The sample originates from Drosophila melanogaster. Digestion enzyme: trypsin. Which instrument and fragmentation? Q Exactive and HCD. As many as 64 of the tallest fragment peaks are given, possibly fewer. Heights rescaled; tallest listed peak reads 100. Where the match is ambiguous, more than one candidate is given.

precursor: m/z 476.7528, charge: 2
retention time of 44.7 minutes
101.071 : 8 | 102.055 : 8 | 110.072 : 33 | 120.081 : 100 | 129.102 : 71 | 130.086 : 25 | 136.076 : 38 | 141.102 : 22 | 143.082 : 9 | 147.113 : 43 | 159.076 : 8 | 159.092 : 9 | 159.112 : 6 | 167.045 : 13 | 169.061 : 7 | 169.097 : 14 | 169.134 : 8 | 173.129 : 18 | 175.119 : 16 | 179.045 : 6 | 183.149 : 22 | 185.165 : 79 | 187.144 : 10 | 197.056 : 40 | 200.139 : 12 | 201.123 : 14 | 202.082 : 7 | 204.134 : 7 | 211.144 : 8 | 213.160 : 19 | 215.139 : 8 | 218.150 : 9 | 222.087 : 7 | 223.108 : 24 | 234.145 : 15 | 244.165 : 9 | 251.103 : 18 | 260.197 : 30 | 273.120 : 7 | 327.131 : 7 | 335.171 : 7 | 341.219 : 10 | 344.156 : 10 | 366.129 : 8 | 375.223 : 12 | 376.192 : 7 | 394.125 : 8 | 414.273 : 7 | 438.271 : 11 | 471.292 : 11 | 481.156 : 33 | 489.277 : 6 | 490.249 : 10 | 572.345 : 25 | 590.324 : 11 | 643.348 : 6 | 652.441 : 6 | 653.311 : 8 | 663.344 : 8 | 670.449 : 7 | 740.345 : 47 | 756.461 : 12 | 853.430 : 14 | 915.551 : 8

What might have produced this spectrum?
1) VLSYDDIK, very high

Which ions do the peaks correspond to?
129.10 y1-H2O, 130.09 y1-NH3, 136.08 immonium Y, 147.11 y1, 185.17 a2, 213.16 b2, 260.20 y2, 366.13 int(SYD), 375.22 y3, 394.13 int(YDD), 481.16 int(SYDD), 490.25 y4, 653.31 y5, 740.35 y6, 853.43 y7

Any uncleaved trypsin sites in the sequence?
No missed sites.

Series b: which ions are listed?
b2.

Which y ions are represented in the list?
y1, y2, y3, y4, y5, y6 and y7.